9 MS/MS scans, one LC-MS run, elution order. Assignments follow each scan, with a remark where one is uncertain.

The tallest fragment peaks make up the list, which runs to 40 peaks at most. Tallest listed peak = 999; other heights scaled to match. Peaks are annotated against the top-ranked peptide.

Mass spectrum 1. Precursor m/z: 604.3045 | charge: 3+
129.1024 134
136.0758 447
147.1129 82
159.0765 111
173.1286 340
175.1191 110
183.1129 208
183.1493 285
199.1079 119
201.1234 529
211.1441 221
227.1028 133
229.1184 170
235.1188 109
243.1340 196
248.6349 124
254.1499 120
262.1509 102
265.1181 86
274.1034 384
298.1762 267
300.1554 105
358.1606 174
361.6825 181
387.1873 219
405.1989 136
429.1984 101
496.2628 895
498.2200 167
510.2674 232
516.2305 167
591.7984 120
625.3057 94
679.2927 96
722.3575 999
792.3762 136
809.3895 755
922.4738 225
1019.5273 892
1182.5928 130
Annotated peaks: no assignments
Peptide matches: not identified

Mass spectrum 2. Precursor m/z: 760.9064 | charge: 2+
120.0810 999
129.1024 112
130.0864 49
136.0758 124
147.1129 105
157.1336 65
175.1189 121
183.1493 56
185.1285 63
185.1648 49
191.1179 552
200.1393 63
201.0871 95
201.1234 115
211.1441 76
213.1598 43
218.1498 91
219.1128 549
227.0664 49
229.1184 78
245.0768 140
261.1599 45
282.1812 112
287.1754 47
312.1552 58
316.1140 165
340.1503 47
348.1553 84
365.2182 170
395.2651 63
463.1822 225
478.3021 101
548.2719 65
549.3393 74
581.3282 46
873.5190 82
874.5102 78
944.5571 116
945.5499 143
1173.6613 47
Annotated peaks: 120.08: immonium F; 191.12: a_2; 219.11: b_2; 463.18: b_4; 365.22: y_3; 316.11: int. AED; 245.08: int. ED; 201.12: y_2-NH3; 129.10: y_1-H2O; 282.18: int. PLA; 147.11: y_1; 478.30: y_4; 201.09: int. AE; 218.15: y_2; 348.16: b_3; 229.12: int. DI; 874.51: y_8; 211.14: int. PL; 549.34: y_5; 157.13: int. IA-CO; 185.13: int. IA; 395.27: int. PLAL; 200.14: y_2-H2O; 183.15: int. PL-CO; 227.07: int. ED-H2O; 130.09: y_1-NH3; 1173.66: y_11; 261.16: int. LF
Peptide matches: {"FAEDIAN[+0.9840]PLALFAK": "good"}
Mods: deamidation on N7
Species: Aliivibrio salmonicida
Order not fixed by the main ion series: F1-A2, I5-A6, N7-L9

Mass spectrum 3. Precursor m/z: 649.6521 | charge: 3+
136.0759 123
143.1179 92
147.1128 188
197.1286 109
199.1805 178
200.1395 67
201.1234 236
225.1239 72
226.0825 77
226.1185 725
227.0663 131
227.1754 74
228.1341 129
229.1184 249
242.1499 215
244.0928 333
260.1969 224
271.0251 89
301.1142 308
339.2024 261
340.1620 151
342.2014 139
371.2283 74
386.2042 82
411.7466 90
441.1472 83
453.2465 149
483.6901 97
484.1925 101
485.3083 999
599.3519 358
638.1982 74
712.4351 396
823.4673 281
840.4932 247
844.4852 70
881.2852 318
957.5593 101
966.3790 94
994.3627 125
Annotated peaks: 485.31: y_4; 226.12: int. PQ; 712.44: y_6; 599.35: y_5; 244.09: b_2; 881.29: b_8; 301.11: b_3; 823.47: y_7-NH3; 339.20: int. PQI; 229.12: int. DL; 840.49: y_7; 201.12: int. DL-CO; 260.20: y_2; 242.15: int. LQ; 147.11: y_1; 199.18: int. LL-CO; 340.16: int. NPQ; 453.25: int. QLNP; 342.20: int. DLL; 227.07: b_2-NH3; 228.13: int. LN; 994.36: b_9; 966.38: a_9; 226.08: b_2-H2O; 371.23: y_3-NH3; 227.18: int. LL; 200.14: int. LN-CO
Peptide matches: {"DQGIALDDLLQLNPQIK, carrying an iron(III) ion in place of three protons (+52.911 Da) at an undetermined site": "good"}
Species: Aliivibrio salmonicida

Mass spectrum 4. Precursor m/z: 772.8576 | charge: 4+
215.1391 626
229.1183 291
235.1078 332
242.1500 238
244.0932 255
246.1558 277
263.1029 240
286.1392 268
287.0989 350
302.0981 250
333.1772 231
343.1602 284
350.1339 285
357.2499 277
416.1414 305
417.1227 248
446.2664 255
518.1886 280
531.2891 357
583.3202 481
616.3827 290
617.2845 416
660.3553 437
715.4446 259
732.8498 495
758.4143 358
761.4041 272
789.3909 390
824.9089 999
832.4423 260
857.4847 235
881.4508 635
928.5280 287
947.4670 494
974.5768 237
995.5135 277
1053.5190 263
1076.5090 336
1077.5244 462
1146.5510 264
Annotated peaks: 824.91: y_14²⁺; 881.45: y_15²⁺; 732.85: y_12²⁺; 583.32: y_5; 1077.52: y_9; 789.39: y_13²⁺; 287.10: b_3; 416.14: b_4; 350.13: int. SFD; 995.51: y_17²⁺; 302.10: int. DAD; 417.12: int. DADD; 333.18: y_3
Peptide matches: {"DGNEFSFDADDLLAIC[+57.0215]VQHELDHLEGK isolated at M+1": "good"}
Mods: carbamidomethylation on C16
Species: Aliivibrio salmonicida
Order not fixed by the main ion series: D1-N3, F5-D10, D11-L12, C16-Q18, H19-D22, H23-L24, E25-K27

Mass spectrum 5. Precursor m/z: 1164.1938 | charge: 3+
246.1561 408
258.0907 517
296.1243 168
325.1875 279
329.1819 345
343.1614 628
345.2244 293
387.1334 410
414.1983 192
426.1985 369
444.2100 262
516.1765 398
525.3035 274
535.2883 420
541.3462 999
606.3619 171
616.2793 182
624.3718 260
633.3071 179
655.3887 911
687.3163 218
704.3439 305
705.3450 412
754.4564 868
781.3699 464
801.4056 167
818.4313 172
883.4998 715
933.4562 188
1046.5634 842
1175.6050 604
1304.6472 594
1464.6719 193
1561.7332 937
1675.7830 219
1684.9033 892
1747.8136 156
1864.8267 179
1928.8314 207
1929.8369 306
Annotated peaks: 541.35: y_5; 1561.73: y_13; 655.39: y_6; 754.46: y_7; 1046.56: y_9; 883.50: y_8; 343.16: b_3; 1175.61: y_10; 1304.65: y_11; 258.09: int. PC[+57.0215]; 781.37: y_13²⁺; 387.13: int. PC[+57.0215]E; 246.16: y_2; 516.18: int. PC[+57.0215]EE; 426.20: b_4-H2O; 1929.84: b_16+i; 345.22: y_3; 444.21: b_4; 1675.78: y_14; 1928.83: b_16; 1464.67: y_12; 1864.83: b_16-CH4SO
Peptide matches: {"NDLTYAENFLHM[+15.9949]MFANPC[+57.0215]EEYEVNPVVAR isolated at M+1": "tentative", "NDLTYAENFLHMM[+15.9949]FANPC[+57.0215]EEYEVNPVVAR isolated at M+1": "tentative"}
Species: Aliivibrio salmonicida

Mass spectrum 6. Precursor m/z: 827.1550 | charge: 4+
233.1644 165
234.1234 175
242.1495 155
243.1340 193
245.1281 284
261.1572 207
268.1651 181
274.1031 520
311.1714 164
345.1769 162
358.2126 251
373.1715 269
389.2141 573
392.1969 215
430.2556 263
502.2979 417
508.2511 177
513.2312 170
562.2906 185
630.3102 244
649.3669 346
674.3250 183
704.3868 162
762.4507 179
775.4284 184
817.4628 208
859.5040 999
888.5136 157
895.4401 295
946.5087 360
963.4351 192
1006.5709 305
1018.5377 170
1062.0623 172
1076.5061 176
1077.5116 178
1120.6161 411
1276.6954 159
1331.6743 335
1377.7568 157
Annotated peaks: 859.50: y_8; 389.21: y_4; 274.10: b_3; 502.30: y_5; 1120.62: y_10; 649.37: y_6; 1006.57: y_9; 245.13: int. FP; 373.17: b_4; 430.26: y_8²⁺; 358.21: int. FPL; 630.31: b_7; 261.16: y_2; 963.44: b_10; 762.45: y_7; 513.23: b_6-H2O; 345.18: a_4; 1276.70: y_12; 1377.76: y_13; 242.15: int. ALG
Peptide matches: {"TGDVTGVDFALGM[+15.9949]SESDNLTGVNFPLFIGANK isolated at M+3": "good"}
Mods: oxidation on M13
Species: Aliivibrio salmonicida
Order not fixed by the main ion series: T1-D3, T5-V7, D8-A10, L11-L19, G21-V22, G29-A30, N31-K32

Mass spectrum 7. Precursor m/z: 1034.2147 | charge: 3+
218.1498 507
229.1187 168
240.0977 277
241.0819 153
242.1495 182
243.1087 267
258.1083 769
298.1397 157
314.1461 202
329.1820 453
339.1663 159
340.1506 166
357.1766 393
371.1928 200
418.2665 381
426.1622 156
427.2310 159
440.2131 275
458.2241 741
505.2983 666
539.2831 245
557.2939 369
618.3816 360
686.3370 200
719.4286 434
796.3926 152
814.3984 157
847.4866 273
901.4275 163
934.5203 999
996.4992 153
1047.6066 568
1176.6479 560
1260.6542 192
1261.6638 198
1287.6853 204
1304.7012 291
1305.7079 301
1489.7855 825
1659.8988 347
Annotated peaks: 934.52: y_9; 1489.79: y_14; 258.11: int. QE; 458.22: b_4; 505.30: y_5; 1047.61: y_10; 1176.65: y_11; 218.15: y_2; 329.18: b_3; 719.43: y_7; 357.18: int. QEV; 418.27: y_4; 557.29: b_5; 618.38: y_6; 1659.90: y_16; 1305.71: y_12+i; 1304.70: y_12; 240.10: int. QE-H2O; 440.21: b_4-H2O; 847.49: y_8; 243.11: int. NQ; 539.28: b_5-H2O; 1287.69: y_12-NH3; 314.15: int. NQA; 686.34: b_6; 371.19: int. LQE; 242.15: int. LQ; 229.12: int. EV; 901.43: b_8; 339.17: int. QEV-H2O; 427.23: int. LNQA; 814.40: b_7; 996.50: b_9-H2O
Peptide matches: {"SLQEVEQSLLNQAGIGQQELSQTLSSIAK isolated at M+1": "good"}
Mods: none
Species: Aliivibrio salmonicida
Order not fixed by the main ion series: S1-Q3, L9-A13, G14-I15, G16-Q17, S26-I27, A28-K29

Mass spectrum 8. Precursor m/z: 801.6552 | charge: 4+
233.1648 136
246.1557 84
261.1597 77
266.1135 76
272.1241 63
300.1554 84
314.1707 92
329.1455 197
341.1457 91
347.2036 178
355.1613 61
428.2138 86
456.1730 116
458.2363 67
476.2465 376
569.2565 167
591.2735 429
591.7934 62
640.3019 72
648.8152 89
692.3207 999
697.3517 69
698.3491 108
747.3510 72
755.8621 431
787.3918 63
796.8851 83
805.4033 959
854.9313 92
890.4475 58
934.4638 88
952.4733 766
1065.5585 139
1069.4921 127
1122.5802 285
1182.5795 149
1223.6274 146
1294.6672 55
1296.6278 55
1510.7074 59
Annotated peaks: 692.32: y_6; 805.40: y_7; 952.47: y_8; 755.86: b_13²⁺; 591.27: y_5; 476.25: y_4; 1122.58: y_10; 329.15: int. NVD; 347.20: y_3; 569.26: b_5; 1182.58: b_10; 1223.63: y_11; 1065.56: y_9; 233.16: int. LF-CO; 1069.49: b_9; 456.17: b_4; 698.35: b_12²⁺; 314.17: int. VDV; 854.93: b_15²⁺; 341.15: b_3; 648.82: b_11²⁺; 934.46: y_8-H2O; 428.21: int. NVDV; 300.16: int. DAI; 246.16: y_2; 261.16: int. LF; 747.35: b_13-NH3²⁺; 640.30: b_11-NH3²⁺; 697.35: b_6; 458.24: y_4-H2O; 272.12: int. AEA; 787.39: y_7-H2O; 591.79: b_10²⁺; 1510.71: b_13; 890.45: b_16²⁺; 1294.67: y_12; 1296.63: b_11
Peptide matches: {"NPEDLKWDAINVDVVAEATGLFLTDETAR isolated at M+1": "firm"}
Mods: none
Species: Aliivibrio salmonicida
Order not fixed by the main ion series: N1-E3, W7-A9, A28-R29

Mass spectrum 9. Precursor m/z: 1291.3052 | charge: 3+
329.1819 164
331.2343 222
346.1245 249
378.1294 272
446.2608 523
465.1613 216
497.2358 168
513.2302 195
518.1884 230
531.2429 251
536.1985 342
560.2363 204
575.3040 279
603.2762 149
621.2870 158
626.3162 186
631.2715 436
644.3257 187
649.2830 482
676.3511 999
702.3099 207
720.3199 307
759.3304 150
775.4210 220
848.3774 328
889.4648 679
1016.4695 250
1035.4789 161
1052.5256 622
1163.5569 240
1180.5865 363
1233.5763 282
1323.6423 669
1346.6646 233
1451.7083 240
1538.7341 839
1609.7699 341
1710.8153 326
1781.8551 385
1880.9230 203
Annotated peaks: 1538.73: b_26²⁺; 446.26: y_4; 1016.47: b_9; 329.18: a_3
Peptide matches: {"ENLSLKESDQIFVFNSGLDLDYWFKSYADAEVK isolated at M+1": "speculative"}

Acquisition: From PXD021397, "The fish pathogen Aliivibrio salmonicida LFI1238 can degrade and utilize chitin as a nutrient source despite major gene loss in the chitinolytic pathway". The biological source of the sample is Aliivibrio salmonicida LFI1238. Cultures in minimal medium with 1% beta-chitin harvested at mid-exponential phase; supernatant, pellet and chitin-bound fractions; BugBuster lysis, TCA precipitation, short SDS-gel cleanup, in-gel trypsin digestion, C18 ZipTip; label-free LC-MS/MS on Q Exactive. Digestion protease: trypsin. Instrument: Q Exactive, HCD.